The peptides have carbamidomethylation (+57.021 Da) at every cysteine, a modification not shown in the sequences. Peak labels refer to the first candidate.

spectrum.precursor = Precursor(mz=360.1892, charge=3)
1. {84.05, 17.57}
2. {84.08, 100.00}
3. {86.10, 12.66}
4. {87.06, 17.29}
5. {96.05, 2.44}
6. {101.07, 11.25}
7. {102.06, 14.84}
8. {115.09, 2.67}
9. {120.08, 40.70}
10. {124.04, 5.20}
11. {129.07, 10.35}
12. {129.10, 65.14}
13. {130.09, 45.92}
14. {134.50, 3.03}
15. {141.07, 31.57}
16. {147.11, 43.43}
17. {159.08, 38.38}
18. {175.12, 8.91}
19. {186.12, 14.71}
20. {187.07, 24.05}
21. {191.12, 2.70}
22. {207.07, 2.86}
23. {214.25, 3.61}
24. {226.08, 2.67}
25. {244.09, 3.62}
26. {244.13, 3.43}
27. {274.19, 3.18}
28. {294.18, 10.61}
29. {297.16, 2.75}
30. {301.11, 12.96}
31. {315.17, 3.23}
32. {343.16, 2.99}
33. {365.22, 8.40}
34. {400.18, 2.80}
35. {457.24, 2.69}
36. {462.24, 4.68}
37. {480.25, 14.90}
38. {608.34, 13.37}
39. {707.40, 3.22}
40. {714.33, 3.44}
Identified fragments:
m/z 84.05: imm(E-H2O)
m/z 84.08: imm(K-NH3)
m/z 87.06: imm(N)
m/z 101.07: a2
m/z 102.06: imm(E)
m/z 120.08: imm(F)
m/z 129.07: b2
m/z 129.10: y1-H2O
m/z 130.09: y1-NH3
m/z 147.11: y1
m/z 294.18: y2
m/z 301.11: int(GEN)
m/z 315.17: int(KDA)
m/z 343.16: int(ENV)
m/z 365.22: y3
m/z 400.18: int(GENV)
m/z 457.24: int(NVKD)
m/z 462.24: y4-H2O
m/z 480.25: y4
m/z 608.34: y5
Peptide: AGENVKDAFK 99%
Elemental formula: C47H75N13O16 | Mass error: +0.3 ppm | Share of listed intensity explained: 72% | Order not fixed by the main ion series: A1-G2, E3-V5

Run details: organism=Microbacterium sp. LEw-1055. Sample details: strain: Viu22. enzyme=trypsin. Source instrument: Q Exactive HF.